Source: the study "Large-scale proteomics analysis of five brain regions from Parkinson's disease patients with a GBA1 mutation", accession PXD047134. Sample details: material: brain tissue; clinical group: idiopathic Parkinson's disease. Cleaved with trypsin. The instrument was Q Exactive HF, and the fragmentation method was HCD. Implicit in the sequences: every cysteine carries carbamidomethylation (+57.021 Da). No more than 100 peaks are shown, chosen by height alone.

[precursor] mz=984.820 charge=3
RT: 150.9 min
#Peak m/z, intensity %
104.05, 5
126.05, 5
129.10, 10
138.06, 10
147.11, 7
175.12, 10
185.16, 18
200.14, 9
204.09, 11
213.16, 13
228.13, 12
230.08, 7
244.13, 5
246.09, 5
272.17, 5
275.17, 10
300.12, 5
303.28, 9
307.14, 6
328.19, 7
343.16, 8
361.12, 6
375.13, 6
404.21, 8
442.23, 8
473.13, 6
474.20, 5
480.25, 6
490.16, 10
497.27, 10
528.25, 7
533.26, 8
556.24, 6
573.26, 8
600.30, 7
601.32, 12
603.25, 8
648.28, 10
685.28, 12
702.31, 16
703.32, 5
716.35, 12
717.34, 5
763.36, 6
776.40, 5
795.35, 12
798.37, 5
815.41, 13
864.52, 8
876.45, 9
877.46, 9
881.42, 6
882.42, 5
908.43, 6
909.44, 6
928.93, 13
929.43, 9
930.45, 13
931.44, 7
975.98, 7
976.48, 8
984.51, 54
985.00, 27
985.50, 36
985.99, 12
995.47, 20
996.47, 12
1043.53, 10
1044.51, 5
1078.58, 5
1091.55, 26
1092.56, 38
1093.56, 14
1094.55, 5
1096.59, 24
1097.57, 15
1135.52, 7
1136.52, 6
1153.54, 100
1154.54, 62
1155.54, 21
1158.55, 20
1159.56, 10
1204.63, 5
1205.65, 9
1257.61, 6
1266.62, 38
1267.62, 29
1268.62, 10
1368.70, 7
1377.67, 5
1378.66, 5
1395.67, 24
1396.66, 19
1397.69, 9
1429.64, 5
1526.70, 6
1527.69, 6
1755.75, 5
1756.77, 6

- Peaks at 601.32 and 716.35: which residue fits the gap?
  The separation is 115.03, consistent with aspartate (D) at residue mass 115.03.

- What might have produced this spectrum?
  KPVTPDLLMTPSDQGDVDLDVDFAAHR (prob. 99%)

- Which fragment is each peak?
  104.05,immonium M
175.12,y1
300.12,internal PSD
328.19,internal VDL
601.32,y5
716.35,y6
717.34,y6 isotope
815.41,y7
864.52,b8
928.93,y17 2+
929.43,y17 2+ isotope
930.45,y8
1043.53,y9
1078.58,b10-H2O
1096.59,b10
1158.55,y10
1159.56,y10 isotope
1257.61,y11
1429.64,y13

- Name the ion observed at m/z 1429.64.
  The signal at m/z 1429.64 is annotated y13: the last 13 residues (GDVDLDVDFAAHR), charge 1+.